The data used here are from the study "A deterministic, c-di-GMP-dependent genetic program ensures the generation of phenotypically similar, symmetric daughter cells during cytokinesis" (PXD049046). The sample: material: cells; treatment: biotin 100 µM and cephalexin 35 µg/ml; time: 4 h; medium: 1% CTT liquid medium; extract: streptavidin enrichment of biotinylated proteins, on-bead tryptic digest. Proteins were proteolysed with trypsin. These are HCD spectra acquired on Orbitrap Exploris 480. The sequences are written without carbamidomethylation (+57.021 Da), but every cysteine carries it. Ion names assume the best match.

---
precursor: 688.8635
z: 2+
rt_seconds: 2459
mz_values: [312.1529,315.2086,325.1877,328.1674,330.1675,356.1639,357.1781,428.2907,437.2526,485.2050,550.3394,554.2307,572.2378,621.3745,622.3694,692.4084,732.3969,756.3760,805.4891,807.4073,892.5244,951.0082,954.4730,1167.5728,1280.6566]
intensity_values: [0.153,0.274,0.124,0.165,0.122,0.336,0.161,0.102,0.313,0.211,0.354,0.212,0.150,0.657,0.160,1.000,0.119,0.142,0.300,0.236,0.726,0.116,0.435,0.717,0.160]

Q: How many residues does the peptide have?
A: It has 12 residues.

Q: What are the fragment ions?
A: 437.25 -> y3, 550.34 -> y4, 621.37 -> y5, 692.41 -> y6, 805.49 -> y7, 892.52 -> y8, 356.16 -> b3, 485.21 -> b4, 572.24 -> b5, 554.23 -> b5-H2O, 328.17 -> a3, 312.15 -> int. LES-H2O, 330.17 -> int. LES

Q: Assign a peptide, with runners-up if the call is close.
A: [-17.0265]-QMLESLAALYVR
How sure: 99%
Runners-up: none

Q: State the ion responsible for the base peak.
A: The peak at m/z 692.4084 belongs to y6, i.e. the last 6 residues (AALYVR), charge 1+.

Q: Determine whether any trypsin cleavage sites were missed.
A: There are none.

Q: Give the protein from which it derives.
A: Amino acid adenylation domain-containing protein (HNV28_07835, A0A7Y4IFP2), residues 1982 to 1993 (shared; other genes: 1).

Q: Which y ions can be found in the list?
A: y3, y4, y5, y6, y7 and y8.